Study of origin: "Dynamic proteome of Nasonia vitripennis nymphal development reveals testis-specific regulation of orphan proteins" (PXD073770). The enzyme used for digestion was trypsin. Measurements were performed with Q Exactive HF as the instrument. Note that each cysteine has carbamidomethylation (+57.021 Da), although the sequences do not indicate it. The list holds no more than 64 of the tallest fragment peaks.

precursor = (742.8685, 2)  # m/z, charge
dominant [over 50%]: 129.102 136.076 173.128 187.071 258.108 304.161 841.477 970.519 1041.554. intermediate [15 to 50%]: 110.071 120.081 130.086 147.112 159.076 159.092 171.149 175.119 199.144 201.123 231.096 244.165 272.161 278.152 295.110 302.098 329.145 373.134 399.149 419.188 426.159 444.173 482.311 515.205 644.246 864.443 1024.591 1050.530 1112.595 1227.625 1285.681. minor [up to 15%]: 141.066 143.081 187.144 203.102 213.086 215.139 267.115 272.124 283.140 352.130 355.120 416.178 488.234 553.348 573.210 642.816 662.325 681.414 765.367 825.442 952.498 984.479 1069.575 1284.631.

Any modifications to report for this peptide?
None to report.

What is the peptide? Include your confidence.
1) ADADAAEVPLIDER (prob. 0.99)

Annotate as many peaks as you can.
y1+ 175.119 | y2+ 304.161 | y3+ 419.188 | y7+ 841.477 | y8+ 970.519 | y9+ 1041.554 | y10+ 1112.595 | y11+ 1227.625 | b2+ 187.071 | b3+ 258.108 | b4+ 373.134 | b5+ 444.173 | b6+ 515.205 | b7+ 644.246 | b4-H2O+ 355.120 | b5-H2O+ 426.159 | a2+ 159.076 | a5+ 416.178 | internal-AA 143.081 | internal-AAE 272.124 | internal-DAD 302.098 | internal-ADAA 329.145

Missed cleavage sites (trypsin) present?
None were missed.